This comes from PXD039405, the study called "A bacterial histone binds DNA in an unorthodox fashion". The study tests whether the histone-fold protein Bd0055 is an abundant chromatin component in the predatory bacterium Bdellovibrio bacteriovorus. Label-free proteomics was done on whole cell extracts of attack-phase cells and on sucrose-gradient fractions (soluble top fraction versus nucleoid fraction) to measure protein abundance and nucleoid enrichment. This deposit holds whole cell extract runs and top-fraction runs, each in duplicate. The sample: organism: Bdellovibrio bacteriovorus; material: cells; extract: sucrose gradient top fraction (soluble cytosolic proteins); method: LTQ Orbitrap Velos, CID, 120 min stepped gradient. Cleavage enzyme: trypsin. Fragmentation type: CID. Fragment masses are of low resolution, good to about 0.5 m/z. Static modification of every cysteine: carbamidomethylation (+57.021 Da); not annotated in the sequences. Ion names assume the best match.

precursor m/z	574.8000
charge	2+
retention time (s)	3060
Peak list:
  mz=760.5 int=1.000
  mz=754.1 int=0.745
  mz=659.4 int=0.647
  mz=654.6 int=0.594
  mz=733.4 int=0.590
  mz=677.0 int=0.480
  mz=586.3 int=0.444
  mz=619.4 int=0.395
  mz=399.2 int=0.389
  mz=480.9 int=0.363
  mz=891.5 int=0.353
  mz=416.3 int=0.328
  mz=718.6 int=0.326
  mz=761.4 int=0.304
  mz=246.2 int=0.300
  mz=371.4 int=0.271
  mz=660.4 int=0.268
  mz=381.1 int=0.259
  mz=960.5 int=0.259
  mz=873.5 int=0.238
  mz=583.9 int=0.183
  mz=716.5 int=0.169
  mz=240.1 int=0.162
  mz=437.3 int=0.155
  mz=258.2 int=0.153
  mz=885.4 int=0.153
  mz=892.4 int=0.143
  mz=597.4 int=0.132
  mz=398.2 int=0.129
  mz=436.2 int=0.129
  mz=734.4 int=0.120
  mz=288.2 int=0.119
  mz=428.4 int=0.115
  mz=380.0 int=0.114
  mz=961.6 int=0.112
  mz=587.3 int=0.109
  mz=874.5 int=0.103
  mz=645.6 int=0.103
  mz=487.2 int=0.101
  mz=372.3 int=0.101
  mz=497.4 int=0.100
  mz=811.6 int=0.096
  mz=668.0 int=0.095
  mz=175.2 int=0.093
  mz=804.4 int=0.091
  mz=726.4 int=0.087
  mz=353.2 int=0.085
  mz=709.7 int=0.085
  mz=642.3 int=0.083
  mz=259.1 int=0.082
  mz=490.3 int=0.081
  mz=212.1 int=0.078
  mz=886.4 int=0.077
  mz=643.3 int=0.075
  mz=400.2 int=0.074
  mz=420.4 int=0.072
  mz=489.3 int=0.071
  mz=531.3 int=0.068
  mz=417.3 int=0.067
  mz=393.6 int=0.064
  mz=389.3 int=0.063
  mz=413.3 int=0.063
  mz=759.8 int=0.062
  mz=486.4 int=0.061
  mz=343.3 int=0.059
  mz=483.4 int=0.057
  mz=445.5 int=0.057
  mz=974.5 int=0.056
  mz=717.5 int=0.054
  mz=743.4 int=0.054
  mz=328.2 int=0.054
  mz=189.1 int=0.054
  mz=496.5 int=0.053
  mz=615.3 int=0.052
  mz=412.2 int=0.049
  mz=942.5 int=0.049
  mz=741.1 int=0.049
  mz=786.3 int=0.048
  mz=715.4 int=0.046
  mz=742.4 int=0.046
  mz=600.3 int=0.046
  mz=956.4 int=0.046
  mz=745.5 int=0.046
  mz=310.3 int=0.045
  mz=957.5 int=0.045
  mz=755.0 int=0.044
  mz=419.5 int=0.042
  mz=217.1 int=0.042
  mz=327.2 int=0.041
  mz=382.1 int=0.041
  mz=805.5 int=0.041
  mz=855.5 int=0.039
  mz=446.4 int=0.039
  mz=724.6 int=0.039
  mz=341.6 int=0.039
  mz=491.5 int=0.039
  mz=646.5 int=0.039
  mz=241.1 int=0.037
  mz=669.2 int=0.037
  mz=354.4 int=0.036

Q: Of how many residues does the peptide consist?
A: It has 10 residues.

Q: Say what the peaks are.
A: 175.2: y(1) | 288.2: y(2) | 416.3: y(3) | 531.3: y(4) | 659.4: y(5) | 760.5: y(6) | 873.5: y(7) | 437.3: y(7)^2 | 960.5: y(8) | 480.9: y(8)^2 | 189.1: b(2) | 389.3: b(4) | 490.3: b(5) | 733.4: b(7) | 974.5: b(9) | 398.2: y(3)-18 | 399.2: y(3)-17 | 642.3: y(5)-17 | 743.4: y(6)-17 | 855.5: y(7)-18 | 942.5: y(8)-18 | 258.2: b(3)-18 | 600.3: b(6)-18 | 715.4: b(7)-18 | 956.4: b(9)-18 | 400.2: y(3)-17+i | 417.3: y(3)+i | 660.4: y(5)+i | 734.4: b(7)+i | 761.4: y(6)+i | 874.5: y(7)+i | 961.6: y(8)+i

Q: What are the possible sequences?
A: STSLTQDQIR (prob. 99%)

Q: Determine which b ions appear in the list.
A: b2, b4, b5, b7 and b9.

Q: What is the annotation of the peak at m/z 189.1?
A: At m/z 189.1 the ion is b(2), which denotes the first 2 residues (ST), charge 1+.